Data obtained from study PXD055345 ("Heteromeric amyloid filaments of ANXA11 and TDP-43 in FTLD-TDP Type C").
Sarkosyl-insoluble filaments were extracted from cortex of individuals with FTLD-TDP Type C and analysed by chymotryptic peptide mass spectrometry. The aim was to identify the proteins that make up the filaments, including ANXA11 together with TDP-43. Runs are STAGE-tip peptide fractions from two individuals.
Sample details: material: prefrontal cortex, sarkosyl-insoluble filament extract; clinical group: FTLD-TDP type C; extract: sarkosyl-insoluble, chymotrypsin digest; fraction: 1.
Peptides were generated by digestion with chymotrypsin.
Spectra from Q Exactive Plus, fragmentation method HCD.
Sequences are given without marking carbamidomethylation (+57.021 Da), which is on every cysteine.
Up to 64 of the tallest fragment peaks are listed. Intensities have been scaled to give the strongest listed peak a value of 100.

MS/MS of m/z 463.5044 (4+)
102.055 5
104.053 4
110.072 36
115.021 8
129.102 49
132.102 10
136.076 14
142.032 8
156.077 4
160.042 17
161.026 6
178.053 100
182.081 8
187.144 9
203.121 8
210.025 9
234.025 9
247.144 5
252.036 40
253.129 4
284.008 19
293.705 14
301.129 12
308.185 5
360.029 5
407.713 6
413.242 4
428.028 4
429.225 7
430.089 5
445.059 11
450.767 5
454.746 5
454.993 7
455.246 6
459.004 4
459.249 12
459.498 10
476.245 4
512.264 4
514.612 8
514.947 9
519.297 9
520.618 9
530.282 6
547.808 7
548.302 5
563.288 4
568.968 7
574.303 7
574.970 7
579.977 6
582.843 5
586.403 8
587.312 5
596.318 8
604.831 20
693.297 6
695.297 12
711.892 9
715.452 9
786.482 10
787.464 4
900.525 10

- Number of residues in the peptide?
  A total of 16 residues.

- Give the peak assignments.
  132.102 is y1 +L; 586.403 is y5; 293.705 is y5++; 715.452 is y6 +E; 786.482 is y7 +A; 900.525 is y8 +N; 450.767 is y8++; 519.297 is y9++ +H; 547.808 is y10++ +G; 604.831 is y11++ +N; 711.892 is y13++ +TI; 520.618 is y14+++ +H; 574.970 is y15+++ +Y; 429.225 is b3 +KYH; 407.713 is b7++; 476.245 is b8++ +H; 596.318 is y11-NH3++; 512.264 is b4-H2O; 459.004 is precursor-H2O++++; 459.249 is precursor-NH3++++; 102.055 is E immonium; 110.072 is H immonium; 136.076 is Y immonium; 459.498 is precursor-NH3++++ M+1

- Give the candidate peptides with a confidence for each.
  KYHTINGHNAEVRKAL
Confidence: 0.99

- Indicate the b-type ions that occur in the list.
  b3, b7 and b8.